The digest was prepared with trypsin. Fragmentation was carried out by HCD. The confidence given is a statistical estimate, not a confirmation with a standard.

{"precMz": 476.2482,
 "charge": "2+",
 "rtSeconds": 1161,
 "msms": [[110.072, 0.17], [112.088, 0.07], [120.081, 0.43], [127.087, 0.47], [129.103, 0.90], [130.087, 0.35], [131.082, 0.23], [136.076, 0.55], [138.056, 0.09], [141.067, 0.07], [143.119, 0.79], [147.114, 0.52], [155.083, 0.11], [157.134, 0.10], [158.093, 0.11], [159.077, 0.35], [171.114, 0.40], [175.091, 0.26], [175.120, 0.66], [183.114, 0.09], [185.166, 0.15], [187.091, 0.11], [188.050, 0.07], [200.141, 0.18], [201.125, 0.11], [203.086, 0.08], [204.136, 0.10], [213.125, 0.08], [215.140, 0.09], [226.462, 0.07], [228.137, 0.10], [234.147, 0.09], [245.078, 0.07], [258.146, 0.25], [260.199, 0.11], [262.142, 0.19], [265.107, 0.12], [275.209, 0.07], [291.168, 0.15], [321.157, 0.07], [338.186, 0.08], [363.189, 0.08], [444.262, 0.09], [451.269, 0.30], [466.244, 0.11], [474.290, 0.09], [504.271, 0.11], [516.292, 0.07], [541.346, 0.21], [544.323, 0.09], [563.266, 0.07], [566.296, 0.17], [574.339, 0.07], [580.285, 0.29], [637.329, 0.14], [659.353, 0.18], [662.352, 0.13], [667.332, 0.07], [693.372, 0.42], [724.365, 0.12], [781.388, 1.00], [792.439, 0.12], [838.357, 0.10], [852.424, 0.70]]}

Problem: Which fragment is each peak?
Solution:
112.088,immonium R-NH3
136.076,immonium Y
143.119,a2
158.093,y1-NH3
171.114,b2
175.120,y1
200.141,a3
228.137,b3
321.157,y2-NH3
338.186,y2
451.269,y3
566.296,y4
637.329,y5
724.365,y6
781.388,y7
852.424,y8

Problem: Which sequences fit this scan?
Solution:
1. VAGSADLYR (high, 99%)

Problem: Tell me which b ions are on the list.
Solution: b2 and b3.

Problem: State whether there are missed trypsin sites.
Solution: The peptide contains none.